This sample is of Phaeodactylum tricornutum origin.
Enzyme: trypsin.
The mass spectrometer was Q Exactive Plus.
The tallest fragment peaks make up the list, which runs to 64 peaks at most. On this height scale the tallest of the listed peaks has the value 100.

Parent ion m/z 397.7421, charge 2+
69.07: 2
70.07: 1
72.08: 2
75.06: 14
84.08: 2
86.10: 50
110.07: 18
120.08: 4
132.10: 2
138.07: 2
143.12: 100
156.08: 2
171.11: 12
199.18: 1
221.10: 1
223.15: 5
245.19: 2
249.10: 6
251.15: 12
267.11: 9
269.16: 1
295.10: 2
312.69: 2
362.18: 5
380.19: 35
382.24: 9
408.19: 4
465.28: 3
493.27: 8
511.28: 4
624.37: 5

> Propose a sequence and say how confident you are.
#1 GILEHLL, fairly confident, 90%
#2 GIIEHLL, doubtful, 5%

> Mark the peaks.
132.10 -> y1 | 245.19 -> y2 | 382.24 -> y3 | 511.28 -> y4 | 624.37 -> y5 | 312.69 -> y5 2+ | 171.11 -> b2 | 493.27 -> y4-H2O | 143.12 -> a2 | 223.15 -> internal HL-CO | 249.10 -> internal EH-H2O | 251.15 -> internal HL | 267.11 -> internal EH | 362.18 -> internal LEH-H2O | 380.19 -> internal LEH | 86.10 -> imm. L/I | 110.07 -> imm. H

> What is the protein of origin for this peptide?
Protein fucoxanthin chlorophyll a/c protein (Lhcx3, B7FVF9), residues 204 to 210.